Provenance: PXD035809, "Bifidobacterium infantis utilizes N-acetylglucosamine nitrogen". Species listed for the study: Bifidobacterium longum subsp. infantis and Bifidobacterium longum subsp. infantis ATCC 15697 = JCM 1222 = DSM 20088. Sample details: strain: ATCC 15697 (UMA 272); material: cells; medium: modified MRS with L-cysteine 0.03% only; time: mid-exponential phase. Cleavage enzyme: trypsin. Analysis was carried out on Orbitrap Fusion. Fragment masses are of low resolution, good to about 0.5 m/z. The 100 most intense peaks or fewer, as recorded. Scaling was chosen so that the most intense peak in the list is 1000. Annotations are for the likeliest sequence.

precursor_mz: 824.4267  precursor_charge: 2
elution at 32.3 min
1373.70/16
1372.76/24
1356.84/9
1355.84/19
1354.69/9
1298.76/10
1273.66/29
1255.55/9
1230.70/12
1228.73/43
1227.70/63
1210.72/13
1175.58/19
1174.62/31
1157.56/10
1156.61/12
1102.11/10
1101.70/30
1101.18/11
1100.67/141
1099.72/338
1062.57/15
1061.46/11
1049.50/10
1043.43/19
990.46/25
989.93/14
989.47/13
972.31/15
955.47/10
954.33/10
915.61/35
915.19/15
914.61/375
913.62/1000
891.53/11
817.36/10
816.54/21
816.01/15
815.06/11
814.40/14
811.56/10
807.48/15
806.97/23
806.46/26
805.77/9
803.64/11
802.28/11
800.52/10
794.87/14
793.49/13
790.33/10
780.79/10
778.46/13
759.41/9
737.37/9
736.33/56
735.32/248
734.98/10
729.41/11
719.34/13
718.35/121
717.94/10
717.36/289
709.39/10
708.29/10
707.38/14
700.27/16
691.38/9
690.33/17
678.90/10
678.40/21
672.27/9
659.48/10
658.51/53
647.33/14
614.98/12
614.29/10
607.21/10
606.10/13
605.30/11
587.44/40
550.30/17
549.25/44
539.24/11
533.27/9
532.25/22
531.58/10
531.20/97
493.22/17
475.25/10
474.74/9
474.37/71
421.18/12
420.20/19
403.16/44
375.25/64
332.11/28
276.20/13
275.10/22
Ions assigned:
  375.25 y3 +VTR
  474.37 y4 +V
  587.44 y5 +I
  658.51 y6 +A
  816.54 y8 +SA
  913.62 y9 +P
  1099.72 y10 +W
  1227.70 y11 +Q
  678.40 y13^2 +GA
  549.25 b5
  735.32 b6 +W
  990.46 b9 +PSA
  1174.62 b11 +AI
  1273.66 b12 +V
  1372.76 b13 +V
  275.10 b2-18
  332.11 b3-18
  403.16 b4-18
  531.20 b5-18
  717.36 b6-18
  550.30 b5+i
  659.48 y6+i
  736.33 b6+i
  817.36 y8+i
  914.61 y9+i
  1100.67 y10+i
  1175.58 b11+i
  1228.73 y11+i
  1373.70 b13+i
Putative peptide: EYGAQWPSAAIVVTR (high, 99%)
Modified residues: none; Molecular formula: C75H114N20O22; Calculated mass: 1646.8417 Da; Mass error: -1.7 ppm; Explained intensity: 76%; Cleavages seen: 10 of 14; Protein match: Formate--tetrahydrofolate ligase (fhs, Q8G700); Species: Bifidobacterium longum; Order taken from the database: E1-Y2, G3-A4, S8-A9, T14-R15